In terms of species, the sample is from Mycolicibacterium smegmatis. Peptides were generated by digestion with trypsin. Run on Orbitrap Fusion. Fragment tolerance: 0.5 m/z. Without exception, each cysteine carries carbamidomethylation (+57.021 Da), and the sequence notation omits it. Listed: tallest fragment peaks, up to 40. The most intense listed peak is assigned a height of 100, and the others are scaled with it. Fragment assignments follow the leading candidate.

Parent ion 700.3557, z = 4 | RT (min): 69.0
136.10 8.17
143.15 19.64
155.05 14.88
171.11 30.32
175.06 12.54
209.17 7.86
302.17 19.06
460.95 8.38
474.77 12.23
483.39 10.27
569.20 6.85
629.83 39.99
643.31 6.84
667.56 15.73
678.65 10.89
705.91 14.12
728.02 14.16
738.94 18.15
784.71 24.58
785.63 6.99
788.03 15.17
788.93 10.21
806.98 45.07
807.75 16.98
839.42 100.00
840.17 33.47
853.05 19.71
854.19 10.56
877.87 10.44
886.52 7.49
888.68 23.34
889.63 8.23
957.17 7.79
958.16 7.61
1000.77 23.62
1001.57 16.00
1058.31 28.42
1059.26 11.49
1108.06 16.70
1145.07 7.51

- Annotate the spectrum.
  175.06 y1, 483.39 y8 2+, 678.65 y12 2+, 728.02 y13 2+, 784.71 y14 2+, 853.05 y15 2+, 888.68 y16 2+, 957.17 y17 2+, 1000.77 y18 2+, 667.56 y18 3+, 1058.31 y19 2+, 705.91 y19 3+, 738.94 y20 3+, 788.03 y21 3+, 806.98 y22 3+, 839.42 y23 3+, 171.11 b2, 886.52 b9, 143.15 a2

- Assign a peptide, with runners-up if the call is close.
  {"AVIPGFVDSHAHLVFAGDRSEEFAAR": "almost certain"}

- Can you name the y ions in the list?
  y1, y8, y12, y13, y14, y15, y16, y17, y18, y19, y20, y21, y22 and y23.

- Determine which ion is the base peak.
  The ion y23 3+ gives the peak at m/z 839.42; it corresponds to the last 23 residues (PGFVDSHAHLVFAGDRSEEFAAR), charge 3+.

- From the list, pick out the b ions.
  b2 and b9.